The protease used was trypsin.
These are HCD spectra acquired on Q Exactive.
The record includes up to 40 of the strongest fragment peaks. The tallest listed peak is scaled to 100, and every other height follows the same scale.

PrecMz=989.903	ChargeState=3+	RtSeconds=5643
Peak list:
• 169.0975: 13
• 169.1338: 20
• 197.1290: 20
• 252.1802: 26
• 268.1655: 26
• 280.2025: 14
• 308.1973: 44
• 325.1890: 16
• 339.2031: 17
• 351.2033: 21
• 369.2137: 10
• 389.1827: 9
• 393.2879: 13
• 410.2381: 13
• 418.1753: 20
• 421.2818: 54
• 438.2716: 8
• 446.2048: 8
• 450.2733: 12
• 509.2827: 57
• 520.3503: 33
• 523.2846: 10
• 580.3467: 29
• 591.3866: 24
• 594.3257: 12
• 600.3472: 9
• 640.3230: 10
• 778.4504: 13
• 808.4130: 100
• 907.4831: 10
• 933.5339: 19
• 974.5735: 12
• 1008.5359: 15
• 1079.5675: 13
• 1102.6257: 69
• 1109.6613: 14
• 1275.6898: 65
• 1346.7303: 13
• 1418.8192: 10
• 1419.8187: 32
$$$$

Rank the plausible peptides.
{"APAVAVAPTPVQPPIIVAPVATVPAMPQEK(+8.01)": "secure"}

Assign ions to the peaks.
mz,ion
509.2827,y4
640.3230,y5
808.4130,y7
907.4831,y8
1008.5359,y9
1079.5675,y10
1275.6898,y12
1346.7303,y13
933.5339,y18^2
169.0975,b2
339.2031,b4
410.2381,b5
580.3467,b7
778.4504,b9
974.5735,b11
1102.6257,b12
169.1338,PV-28 internal
197.1290,PV internal
268.1655,PAV internal
308.1973,PPI internal
325.1890,PVQ internal
369.2137,VAPT internal
421.2818,PPII internal
438.2716,PAVAV internal
520.3503,PPIIV internal
591.3866,PPIIVA internal

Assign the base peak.
What appears at m/z 808.4130 is y7, namely the last 7 residues (PAMPQEK), charge 1+.

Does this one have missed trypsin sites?
No.

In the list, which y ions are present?
y4, y5, y7, y8, y9, y10, y12, y13 and y18.

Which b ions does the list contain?
b2, b4, b5, b7, b9, b11 and b12.